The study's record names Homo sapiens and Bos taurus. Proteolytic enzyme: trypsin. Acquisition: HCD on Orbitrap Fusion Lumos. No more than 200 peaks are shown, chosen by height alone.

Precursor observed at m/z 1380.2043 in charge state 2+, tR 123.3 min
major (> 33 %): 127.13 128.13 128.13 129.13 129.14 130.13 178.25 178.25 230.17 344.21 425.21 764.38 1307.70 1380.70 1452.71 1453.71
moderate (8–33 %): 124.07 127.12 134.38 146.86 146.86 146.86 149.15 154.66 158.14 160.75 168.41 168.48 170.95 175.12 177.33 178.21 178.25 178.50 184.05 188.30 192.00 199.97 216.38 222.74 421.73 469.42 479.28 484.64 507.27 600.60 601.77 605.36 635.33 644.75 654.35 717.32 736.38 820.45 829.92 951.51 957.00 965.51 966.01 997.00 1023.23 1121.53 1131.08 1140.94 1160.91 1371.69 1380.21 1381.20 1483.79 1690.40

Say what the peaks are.
175.12: y1; 425.21: y3; 717.32: y5; 1121.53: y9; 1452.71: y12; 344.21: b1; 507.27: b2; 635.33: b3; 764.38: b4; 1307.70: b7; 965.51: b13(2+); 957.00: b13-NH3(2+); 479.28: a2; 736.38: a4; 1371.69: p-NH3(2+); 1380.21: p(2+); 230.17: cleaved tag; 127.12: reporter; 127.13: reporter; 128.13: reporter; 128.13: reporter; 129.13: reporter; 129.14: reporter; 130.13: reporter; 966.01: b13(2+)+i; 1453.71: y12+i

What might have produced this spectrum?
  [+229.1629]-NYQEAK[+229.1629]DAFLGSFLYEYSR, 99%

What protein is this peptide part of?
Albumin (ALB, P02769, Bos taurus), residues 341 to 359.